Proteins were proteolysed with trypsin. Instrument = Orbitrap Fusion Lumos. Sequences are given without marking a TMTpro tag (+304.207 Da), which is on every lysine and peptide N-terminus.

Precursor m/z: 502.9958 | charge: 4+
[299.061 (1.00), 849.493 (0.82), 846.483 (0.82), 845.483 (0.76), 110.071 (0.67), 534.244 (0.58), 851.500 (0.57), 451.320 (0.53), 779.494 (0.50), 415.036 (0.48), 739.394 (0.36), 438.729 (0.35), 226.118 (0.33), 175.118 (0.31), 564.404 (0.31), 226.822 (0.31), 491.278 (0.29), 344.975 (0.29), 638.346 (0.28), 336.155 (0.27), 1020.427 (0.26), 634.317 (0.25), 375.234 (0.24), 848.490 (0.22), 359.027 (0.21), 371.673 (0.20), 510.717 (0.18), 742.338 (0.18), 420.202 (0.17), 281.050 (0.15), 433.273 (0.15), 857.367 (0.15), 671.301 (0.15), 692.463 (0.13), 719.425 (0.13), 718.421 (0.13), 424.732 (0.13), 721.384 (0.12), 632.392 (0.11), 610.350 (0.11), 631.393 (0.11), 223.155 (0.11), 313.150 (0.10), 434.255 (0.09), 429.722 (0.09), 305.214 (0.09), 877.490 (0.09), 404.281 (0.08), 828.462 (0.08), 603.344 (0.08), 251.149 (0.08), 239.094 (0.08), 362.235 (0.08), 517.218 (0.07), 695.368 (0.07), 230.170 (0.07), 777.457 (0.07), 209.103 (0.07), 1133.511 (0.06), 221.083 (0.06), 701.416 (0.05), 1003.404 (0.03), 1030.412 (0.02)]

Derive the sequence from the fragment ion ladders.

For precursor m/z 502.9958 and charge 4+: neutral mass 2007.954 Da.

From the C-terminus, the y series, with water plus one proton (19.018) as its origin:
y1 175.118: +156.100 = R
y3 420.202: +245.084 = a gap that could be M + N
y4 534.244: +114.042 = N
y5 671.301: +137.057 = H
y6 742.338: +71.037 = A
y7 857.367: +115.029 = D
y8 1020.427: +163.060 = Y
y9 1133.511: +113.084 = L/I
Delta (MH+ - last y): 875.45 = a gap that this step does not resolve

Take a proton (1.007) as the start and read the b series from the N-terminus:
b1 434.255: +433.248 = E with the terminal +304.21
b2 491.278: +57.023 = G
b3 638.346: +147.068 = F
b4 739.394: +101.048 = T

The complement of y 1133.511 lies 137.06 from b 739.394: H

Result: EGFTHLYDAHN[245.084]R, incomplete where a mass is shown. L stands for leucine or isoleucine, which have the same mass.

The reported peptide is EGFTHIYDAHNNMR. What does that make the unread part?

NM accounts for the 245.084 gap (calc. 245.083).
Whole peptide: calculated 2007.955 Da, measured 2007.954.

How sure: almost certain
Identified fragments:
110.071  Imm-H
175.118  y1
305.214  intact tag
336.155  y5++
371.673  y6++
420.202  y3
429.722  b5-H2O++
434.255  b1
438.729  b5++
491.278  b2
510.717  y8++
517.218  y4-NH3
534.244  y4
610.350  a3
634.317  b8++
638.346  b3
671.301  y5
721.384  b4-H2O
739.394  b4
742.338  y6
857.367  y7
1003.404  y8-NH3
1020.427  y8
1133.511  y9